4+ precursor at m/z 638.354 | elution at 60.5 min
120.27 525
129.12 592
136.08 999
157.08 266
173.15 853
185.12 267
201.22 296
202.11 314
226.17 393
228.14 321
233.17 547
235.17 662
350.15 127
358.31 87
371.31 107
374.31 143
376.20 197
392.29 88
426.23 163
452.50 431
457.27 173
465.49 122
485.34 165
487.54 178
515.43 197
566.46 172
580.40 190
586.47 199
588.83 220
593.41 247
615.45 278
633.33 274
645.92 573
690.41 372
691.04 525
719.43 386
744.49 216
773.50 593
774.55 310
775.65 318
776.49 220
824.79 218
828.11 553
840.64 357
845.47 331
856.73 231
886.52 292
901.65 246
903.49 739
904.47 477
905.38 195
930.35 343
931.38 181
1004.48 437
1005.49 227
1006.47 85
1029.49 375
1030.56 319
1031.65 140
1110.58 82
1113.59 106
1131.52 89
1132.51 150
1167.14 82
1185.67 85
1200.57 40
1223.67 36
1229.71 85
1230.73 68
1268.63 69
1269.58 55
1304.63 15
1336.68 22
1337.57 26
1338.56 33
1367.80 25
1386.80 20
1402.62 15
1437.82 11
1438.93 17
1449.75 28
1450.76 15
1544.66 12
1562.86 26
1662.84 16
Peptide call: LAIKPFHPSANNFPIPLLHMHR
Posterior probability: 0.90
Modified residues: none
Monoisotopic mass: 2549.3842 Da
Bonds covered: 6 of 21
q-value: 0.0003
Precursor neutral mass: 2549.387 Da
Fragment assignments:
m/z 120.27: imm. F
m/z 157.08: a2 or y1-H2O
m/z 185.12: b2
m/z 426.23: b4 or y3-NH3
m/z 452.50: y7++ or b8++
m/z 580.40: y4
m/z 588.83: b11++
m/z 645.92: b12++
m/z 719.43: b13++
m/z 824.79: b15++
m/z 886.52: b8-H2O or y7-NH3
m/z 903.49: y7
m/z 1113.59: y9
m/z 1437.82: b13

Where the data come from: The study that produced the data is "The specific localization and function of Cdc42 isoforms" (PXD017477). Organism: Homo sapiens. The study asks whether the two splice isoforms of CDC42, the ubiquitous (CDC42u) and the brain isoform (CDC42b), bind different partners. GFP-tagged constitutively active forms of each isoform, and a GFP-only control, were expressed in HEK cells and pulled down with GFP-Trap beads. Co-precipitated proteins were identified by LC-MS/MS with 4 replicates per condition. Sample conditions: strain: HEK; material: cell lysate; extract: GFP-Trap immunoprecipitation, on-bead trypsin/LysC digest; time: 2 days after transfection. The digesting enzyme was trypsin. Which instrument and fragmentation? Orbitrap Fusion and HCD. Low-resolution MS/MS; allow 0.5 m/z on fragment masses.